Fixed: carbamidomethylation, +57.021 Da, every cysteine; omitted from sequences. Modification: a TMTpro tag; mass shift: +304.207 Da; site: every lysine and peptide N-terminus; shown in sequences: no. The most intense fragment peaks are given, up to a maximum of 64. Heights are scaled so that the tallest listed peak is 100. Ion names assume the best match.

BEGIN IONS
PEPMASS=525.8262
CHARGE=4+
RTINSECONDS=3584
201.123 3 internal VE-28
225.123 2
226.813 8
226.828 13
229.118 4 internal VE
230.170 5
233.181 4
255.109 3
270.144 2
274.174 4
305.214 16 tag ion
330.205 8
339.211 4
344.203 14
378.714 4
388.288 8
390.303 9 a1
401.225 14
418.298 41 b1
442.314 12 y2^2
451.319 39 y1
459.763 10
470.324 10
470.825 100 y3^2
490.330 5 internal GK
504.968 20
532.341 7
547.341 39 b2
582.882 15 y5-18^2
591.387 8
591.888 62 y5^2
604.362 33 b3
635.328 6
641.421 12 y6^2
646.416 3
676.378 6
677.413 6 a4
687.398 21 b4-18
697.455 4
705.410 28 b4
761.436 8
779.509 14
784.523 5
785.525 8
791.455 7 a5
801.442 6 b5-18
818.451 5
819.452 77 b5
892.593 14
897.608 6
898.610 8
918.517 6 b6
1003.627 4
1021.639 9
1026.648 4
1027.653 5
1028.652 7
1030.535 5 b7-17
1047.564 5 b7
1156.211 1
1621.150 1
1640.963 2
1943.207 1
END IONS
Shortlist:
- LEGTNVELGKK (0.99)
Modifications: only the fixed ones
Chemical formula: C75[13C]21H165N17[15N]6O27
Monoisotopic mass: 2099.2772 Da
Explained intensity: 67%
Bonds covered: 10 of 10
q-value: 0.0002
From protein: Succinate--CoA ligase [ADP-forming] subunit beta (sucC, Q6MGW1)
Species: Bdellovibrio bacteriovorus
Observed mass: 2099.276 Da
Residues whose order the peaks leave open: none

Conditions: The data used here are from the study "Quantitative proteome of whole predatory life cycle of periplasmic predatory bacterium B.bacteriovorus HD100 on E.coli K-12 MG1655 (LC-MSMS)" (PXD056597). Organism: Bdellovibrio bacteriovorus HD100. Sample conditions: strain: HD100 and K-12 MG1655; material: cell pellet; genotype: wild type; medium: Ca/HEPES buffer. The protein sample was treated with trypsin for digestion. Acquisition was done on Orbitrap Fusion Lumos.